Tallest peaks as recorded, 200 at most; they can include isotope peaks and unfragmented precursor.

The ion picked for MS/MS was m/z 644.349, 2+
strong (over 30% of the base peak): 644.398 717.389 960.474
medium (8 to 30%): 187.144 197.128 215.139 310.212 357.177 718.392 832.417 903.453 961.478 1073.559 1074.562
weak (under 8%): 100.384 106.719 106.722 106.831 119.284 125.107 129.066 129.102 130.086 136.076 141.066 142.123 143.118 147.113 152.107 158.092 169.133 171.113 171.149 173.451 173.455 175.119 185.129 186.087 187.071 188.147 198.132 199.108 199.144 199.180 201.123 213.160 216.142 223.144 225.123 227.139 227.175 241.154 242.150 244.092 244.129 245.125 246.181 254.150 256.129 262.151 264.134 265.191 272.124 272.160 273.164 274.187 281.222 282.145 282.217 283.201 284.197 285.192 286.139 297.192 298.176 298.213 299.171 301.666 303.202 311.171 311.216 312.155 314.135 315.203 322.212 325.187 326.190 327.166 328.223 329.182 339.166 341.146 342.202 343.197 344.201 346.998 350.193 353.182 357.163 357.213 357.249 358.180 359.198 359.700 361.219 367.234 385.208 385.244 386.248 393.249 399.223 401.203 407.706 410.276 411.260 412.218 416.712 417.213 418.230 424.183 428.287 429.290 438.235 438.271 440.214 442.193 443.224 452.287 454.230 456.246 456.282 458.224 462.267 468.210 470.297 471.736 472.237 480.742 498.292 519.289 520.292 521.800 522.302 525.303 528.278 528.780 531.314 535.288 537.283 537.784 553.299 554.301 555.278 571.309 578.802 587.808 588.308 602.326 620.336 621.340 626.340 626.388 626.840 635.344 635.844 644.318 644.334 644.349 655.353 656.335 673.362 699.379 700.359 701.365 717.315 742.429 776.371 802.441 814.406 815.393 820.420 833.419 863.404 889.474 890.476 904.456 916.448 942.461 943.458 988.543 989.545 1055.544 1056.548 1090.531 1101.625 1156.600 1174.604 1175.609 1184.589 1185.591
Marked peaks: 175.12 y1 +R, 262.15 y2 +S, 361.22 y3 +V, 462.27 y4 +T, 519.29 y5 +G, 620.34 y6 +T, 717.39 y7 +P, 359.20 y7²⁺, 832.42 y8 +D, 416.71 y8²⁺, 903.45 y9 +A, 960.47 y10 +G, 480.74 y10²⁺, 1073.56 y11 +I, 537.28 y11²⁺, 1174.60 y12 +T, 587.81 y12²⁺, 215.14 b2 +LT, 328.22 b3 +I, 385.24 b4 +G, 456.28 b5 +A, 571.31 b6 +D, 158.09 y1-NH3, 245.13 y2-NH3, 602.33 y6-H2O, 301.67 y6-H2O²⁺, 699.38 y7-H2O, 700.36 y7-NH3, 350.19 y7-H2O²⁺, 814.41 y8-H2O, 815.39 y8-NH3, 407.71 y8-H2O²⁺, 443.22 y9-H2O²⁺, 942.46 y10-H2O, 471.74 y10-H2O²⁺, 1055.54 y11-H2O, 528.28 y11-H2O²⁺, 1156.60 y12-H2O, 578.80 y12-H2O²⁺, 197.13 b2-H2O, 310.21 b3-H2O, 367.23 b4-H2O, 438.27 b5-H2O, 553.30 b6-H2O, 187.14 a2, 357.25 a4, 428.29 a5, 635.34 p-H2O²⁺, 644.35 p²⁺, 129.07 internal GA, 143.12 internal IG-CO, 171.11 internal IG, 187.07 internal AD, 199.11 internal PT, 201.12 internal TV, 242.15 internal IGA, 244.09 internal GAD, 254.15 internal TIG-H2O, 256.13 internal PTG, 272.16 internal TIG, 314.14 internal DPT, 341.15 internal GADP, 343.20 internal TIGA, 357.18 internal IGAD, 456.25 internal PTGTV, 188.15 a2 13C, 198.13 b2-H2O 13C, 216.14 b2 13C, 273.16 internal TIG 13C, 311.22 b3-H2O 13C, 344.20 internal TIGA 13C, 358.18 internal IGAD 13C, 359.70 y7²⁺ 13C, 386.25 b4 13C, 417.21 y8²⁺ 13C, 429.29 a5 13C, 520.29 y5 13C, 528.78 y11-H2O²⁺ 13C, 537.78 y11²⁺ 13C, 554.30 b6-H2O 13C, 588.31 y12²⁺ 13C, 621.34 y6 13C, 635.84 p-H2O²⁺ 13C, 701.37 y7-NH3 13C, 718.39 y7 13C, 833.42 y8 13C, 904.46 y9 13C, 943.46 y10-H2O 13C, 961.48 y10 13C, 1056.55 y11-H2O 13C, 1074.56 y11 13C, 1175.61 y12 13C
Peptide call: LTIGADPTGTVSR (confidence 99%)
Modifications: none
Formula: C54H94N16O20
Monoisotopic mass: 1286.6830 Da
Matched intensity: 75%
Bonds covered: 12 of 12
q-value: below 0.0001
Taxon: Sulfurospirillum multivorans
Observed mass: 1286.683 Da
Stretches of unproven order: none
Likely co-fragmented peptide: NALVSTQEGVLR [z=2] - 186.09 b2, 299.17 b3, 802.44 y7, 889.47 y8, 988.54 y9, 1101.63 y10

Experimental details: Organisms in this study: Sulfurospirillum multivorans and Sulfurospirillum cavolei NBRC 109482. The sample: material: cells; extract: crude extract, short SDS gel cleanup. Enzyme used for proteolysis: trypsin. Recorded with HCD fragmentation (instrument: Orbitrap Fusion).